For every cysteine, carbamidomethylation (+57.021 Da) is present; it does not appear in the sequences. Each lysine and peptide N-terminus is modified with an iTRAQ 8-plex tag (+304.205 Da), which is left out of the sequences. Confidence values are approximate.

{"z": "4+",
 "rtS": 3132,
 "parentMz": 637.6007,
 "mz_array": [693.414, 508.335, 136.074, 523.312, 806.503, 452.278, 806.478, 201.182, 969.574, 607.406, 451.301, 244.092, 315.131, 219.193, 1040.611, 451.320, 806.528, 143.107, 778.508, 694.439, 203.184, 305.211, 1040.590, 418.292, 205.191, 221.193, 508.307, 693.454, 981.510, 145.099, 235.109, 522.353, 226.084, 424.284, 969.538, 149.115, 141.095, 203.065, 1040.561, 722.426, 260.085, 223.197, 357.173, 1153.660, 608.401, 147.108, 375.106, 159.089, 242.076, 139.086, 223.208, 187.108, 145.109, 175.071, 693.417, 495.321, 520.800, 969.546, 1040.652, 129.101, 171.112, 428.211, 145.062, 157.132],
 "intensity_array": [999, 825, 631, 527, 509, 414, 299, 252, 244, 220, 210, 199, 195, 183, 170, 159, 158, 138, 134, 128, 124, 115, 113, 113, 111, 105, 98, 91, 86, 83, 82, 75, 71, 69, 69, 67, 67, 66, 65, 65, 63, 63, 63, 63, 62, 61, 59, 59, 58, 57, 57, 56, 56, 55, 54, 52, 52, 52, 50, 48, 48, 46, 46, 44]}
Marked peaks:
451.320  y1 +K
508.335  y2 +G
607.406  y3 +V
722.426  y4 +D
981.510  y7 +DSG
452.278  b1 +F
523.312  b2 +A
693.417  b4 +LG
806.503  b5 +I
969.574  b6 +Y
1040.611  b7 +A
424.284  a1
495.321  a2
608.401  a3
778.508  a5
145.062  internal SG
171.112  internal LG
175.071  internal DS-CO
203.065  internal DS
242.076  internal DSG-H2O
244.092  internal NE
260.085  internal DSG
357.173  internal INE
428.211  internal AINE
136.074  imm. Y
305.211  intact tag
Best hit: FALGIYAINEAVDSGDVGK
ID confidence: high
Next best: none
Modifications: only the fixed ones
Chemical formula: C101[13C]14H183N27[15N]2O35
Calculated mass: 2546.3842 Da
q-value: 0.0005
Source protein: IQ motif containing GTPase activating protein 1 (IQGAP1, A0ABI7Y4J9)
Organism: Felis catus
Neutral mass: 2546.374 Da
Residues the ladder does not order: L3-G4, I8-V12, D13-G15

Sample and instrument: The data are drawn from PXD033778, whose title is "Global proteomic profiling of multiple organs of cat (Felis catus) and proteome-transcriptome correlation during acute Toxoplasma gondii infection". The sample material stems from Felis catus. Sample details: time: 7 days post-infection. Digested with trypsin. Spectrometer: TripleTOF 5600.